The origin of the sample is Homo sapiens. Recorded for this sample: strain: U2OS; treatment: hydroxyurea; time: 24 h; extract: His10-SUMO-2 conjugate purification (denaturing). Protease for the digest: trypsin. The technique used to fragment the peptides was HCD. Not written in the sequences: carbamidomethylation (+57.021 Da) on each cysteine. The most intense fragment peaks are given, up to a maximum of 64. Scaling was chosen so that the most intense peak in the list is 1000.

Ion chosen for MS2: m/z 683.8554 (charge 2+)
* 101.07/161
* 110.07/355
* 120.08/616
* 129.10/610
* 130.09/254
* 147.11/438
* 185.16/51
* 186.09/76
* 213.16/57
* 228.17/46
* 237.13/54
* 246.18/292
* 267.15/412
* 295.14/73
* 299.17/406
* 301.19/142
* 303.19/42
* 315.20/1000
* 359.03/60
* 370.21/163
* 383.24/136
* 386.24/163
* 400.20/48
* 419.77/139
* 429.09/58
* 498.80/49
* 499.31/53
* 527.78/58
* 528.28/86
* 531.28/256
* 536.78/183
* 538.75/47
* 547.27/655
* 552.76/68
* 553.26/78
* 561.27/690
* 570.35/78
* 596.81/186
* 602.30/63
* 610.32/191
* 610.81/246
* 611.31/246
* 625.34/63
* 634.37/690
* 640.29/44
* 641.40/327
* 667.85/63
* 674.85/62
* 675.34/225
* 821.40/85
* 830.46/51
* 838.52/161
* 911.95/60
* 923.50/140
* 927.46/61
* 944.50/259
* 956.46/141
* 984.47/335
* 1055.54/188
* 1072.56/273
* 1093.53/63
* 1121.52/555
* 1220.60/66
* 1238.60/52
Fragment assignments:
101.07	imm Q
110.07	imm H
120.08	imm F
129.10	y1-H2O
130.09	y1-NH3
147.11	y1
228.17	y2-H2O
237.13	int HV
246.18	y2
267.15	a2
295.14	b2
383.24	y3
400.20	int YHV
528.28	y8-NH3++
536.78	y8++
552.76	b8-NH3++
553.26	b8-NH3++ isotope
561.27	b8++
610.32	y9++
610.81	b9++
674.85	parent-H2O++
675.34	parent-NH3++
821.40	b6
830.46	y6
927.46	y7-NH3
944.50	y7
984.47	b7
1055.54	y8-NH3
1072.56	y8
1093.53	a8
1121.52	b8
1220.60	b9
Top candidate: FFQNQRYHVK
Estimated confidence: near certain, 99%
Modifications: none; Elemental formula: C64H91N19O15; Intensity explained: 56%; Protein: DNA-binding protein SATB2 (SATB2, Q9UPW6); Protein positions: 662-671; Observed mass: 1365.696 Da